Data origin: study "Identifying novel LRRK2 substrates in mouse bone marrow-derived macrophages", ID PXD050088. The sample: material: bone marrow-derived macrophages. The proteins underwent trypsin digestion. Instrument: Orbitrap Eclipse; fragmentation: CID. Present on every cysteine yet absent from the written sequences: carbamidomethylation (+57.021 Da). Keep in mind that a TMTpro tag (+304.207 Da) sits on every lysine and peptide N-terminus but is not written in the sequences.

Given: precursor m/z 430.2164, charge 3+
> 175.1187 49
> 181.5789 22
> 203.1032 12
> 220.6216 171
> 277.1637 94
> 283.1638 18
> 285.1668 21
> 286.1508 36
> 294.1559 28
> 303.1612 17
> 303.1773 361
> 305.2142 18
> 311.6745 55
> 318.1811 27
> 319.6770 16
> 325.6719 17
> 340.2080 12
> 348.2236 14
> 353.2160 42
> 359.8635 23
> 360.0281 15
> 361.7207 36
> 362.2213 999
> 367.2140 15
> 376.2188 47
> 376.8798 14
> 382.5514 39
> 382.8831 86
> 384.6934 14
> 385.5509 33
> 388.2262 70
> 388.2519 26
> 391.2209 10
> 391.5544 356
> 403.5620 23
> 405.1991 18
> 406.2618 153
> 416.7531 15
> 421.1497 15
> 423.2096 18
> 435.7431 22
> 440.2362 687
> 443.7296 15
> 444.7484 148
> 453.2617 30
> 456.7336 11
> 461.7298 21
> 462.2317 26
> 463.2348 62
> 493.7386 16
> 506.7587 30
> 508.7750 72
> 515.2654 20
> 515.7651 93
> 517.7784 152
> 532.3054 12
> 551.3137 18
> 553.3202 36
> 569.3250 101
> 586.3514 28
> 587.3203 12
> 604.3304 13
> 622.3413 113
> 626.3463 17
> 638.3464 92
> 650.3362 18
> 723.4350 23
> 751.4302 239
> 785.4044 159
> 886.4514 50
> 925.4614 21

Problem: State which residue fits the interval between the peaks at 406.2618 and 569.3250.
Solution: The separation is 163.0632, consistent with tyrosine (Y) at residue mass 163.0633.

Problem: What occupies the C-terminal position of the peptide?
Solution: Residue: arginine (R).

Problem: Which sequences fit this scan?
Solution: TYS[Phospho]LHQR (confident, 99%)

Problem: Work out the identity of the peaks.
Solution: 175.1187 (y1), 220.6216 (y3²⁺), 277.1637 (y4²⁺), 285.1668 (y2-H2O), 286.1508 (y2-NH3), 303.1773 (y2), 305.2142 (tag ion), 311.6745 (y5-H3PO4²⁺), 406.2618 (b1), 423.2096 (y3-NH3), 440.2362 (y3), 444.7484 (b5-H3PO4²⁺), 493.7386 (b5²⁺), 508.7750 (b6-H3PO4²⁺), 551.3137 (b2-H2O), 553.3202 (y4), 569.3250 (b2), 622.3413 (y5-H3PO4), 638.3464 (b3-H3PO4), 751.4302 (b4-H3PO4), 785.4044 (y6-H3PO4)